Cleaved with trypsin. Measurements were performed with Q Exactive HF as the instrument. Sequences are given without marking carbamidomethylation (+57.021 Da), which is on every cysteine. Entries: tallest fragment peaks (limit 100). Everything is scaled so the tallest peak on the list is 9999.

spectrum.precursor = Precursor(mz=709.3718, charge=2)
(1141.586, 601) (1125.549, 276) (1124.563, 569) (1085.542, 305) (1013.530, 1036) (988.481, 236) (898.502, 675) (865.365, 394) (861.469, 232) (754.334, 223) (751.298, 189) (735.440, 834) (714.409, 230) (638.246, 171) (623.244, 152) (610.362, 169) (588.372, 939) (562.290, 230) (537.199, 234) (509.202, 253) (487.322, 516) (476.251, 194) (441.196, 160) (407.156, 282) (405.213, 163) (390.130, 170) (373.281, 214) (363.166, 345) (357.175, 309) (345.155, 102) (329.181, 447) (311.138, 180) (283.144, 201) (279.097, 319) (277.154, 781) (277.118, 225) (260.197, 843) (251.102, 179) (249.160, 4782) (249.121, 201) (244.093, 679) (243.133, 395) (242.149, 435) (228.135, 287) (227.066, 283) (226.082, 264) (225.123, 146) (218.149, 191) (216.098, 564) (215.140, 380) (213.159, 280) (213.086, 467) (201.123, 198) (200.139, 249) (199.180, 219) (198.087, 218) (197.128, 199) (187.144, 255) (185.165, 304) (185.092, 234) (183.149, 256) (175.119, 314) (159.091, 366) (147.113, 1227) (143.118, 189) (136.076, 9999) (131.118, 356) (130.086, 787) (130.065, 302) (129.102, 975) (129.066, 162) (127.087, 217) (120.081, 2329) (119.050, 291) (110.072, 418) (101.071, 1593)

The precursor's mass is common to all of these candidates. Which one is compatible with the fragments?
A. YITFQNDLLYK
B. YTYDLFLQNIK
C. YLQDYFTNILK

C

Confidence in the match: 99%
Labelled peaks: 101.071 [imm. Q], 120.081 [imm. F], 129.102 [y1-18], 130.086 [y1-17], 136.076 [imm. Y], 147.113 [y1], 198.087 [int. TN-18], 200.139 [int. NI-28], 216.098 [int. TN], 228.135 [int. NI], 242.149 [int. LQ], 244.093 [int. QD], 249.121 [int. FT], 249.160 [a2], 251.102 [int. DY-28], 260.197 [y2], 277.154 [b2], 279.097 [int. DY], 283.144 [int. YF-28], 311.138 [int. YF], 329.181 [int. TNI], 345.155 [int. FTN-18], 357.175 [int. LQD], 363.166 [int. FTN], 373.281 [y3], 405.213 [b3], 407.156 [int. QDY], 476.251 [int. FTNI], 487.322 [y4], 562.290 [y9-18^2], 588.372 [y5], 735.440 [y6], 898.502 [y7], 1013.530 [y8], 1124.563 [y9-17], 1141.586 [y9]